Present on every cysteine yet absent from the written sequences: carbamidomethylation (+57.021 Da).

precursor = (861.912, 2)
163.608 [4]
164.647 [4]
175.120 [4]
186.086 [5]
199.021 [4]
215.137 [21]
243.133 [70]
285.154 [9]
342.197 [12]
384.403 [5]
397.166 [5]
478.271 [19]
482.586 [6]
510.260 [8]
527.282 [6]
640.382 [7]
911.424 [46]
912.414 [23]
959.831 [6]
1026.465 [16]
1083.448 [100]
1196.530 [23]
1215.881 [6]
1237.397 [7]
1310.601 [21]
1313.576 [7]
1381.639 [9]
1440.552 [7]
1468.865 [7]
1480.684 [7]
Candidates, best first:
- LEVANLGDSWCGVFR: 0.99
Modified residues: only the fixed ones
Calculated monoisotopic mass: 1721.8195 Da
Backbone bonds with an ion: 9 of 14
Source protein: Protein phosphatase 2C homolog 7, mitochondrial (PTC7, P38797)
Stretches of unproven order: L1-E2, S9-C11, G12-F14
Fragment assignments:
175.120  y1
186.086  int AN
215.137  a2
243.133  b2
285.154  int VAN
342.197  b3
478.271  y4
510.260  b5-NH3
527.282  b5
911.424  y7
1026.465  y8
1083.448  y9
1196.530  y10
1310.601  y11
1381.639  y12
1480.684  y13

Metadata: The sample comes from Saccharomyces cerevisiae. Benchmark study testing how statistical analysis affects the detection of differentially abundant proteins in label-free LC-MS/MS. Four samples with a constant yeast tryptic digest background were spiked with six proteins at different known amounts, and each sample was analysed in three acquisitions. This project holds the OpenMS analysis exported to mzTab. Sample conditions: strain: S288c (ATCC 204508); material: tryptic digest of whole cells with spiked-in protein digests; spike-in mixture: sample 1. For digestion, trypsin was used. Fragmentation by HCD; spectra measured on Q Exactive.